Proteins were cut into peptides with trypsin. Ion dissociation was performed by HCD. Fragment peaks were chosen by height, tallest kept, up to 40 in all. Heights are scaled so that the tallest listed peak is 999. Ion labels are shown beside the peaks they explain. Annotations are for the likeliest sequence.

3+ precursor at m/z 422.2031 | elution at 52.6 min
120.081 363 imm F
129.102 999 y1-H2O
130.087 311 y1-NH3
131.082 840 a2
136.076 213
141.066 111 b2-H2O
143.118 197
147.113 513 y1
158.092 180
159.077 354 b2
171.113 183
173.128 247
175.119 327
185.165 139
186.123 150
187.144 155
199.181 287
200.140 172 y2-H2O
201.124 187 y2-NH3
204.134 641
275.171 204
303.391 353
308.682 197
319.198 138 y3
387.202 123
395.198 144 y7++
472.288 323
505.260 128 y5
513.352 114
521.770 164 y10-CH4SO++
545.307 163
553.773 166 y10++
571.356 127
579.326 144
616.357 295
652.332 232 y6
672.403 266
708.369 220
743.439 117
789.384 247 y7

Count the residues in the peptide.
12 residues.

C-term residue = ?
K (lysine).

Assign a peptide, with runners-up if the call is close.
- SAAM(+15.99)VHFADTAK (confidence 99%)

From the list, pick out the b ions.
b2.

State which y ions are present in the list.
y1, y3, y5, y6, y7 and y10.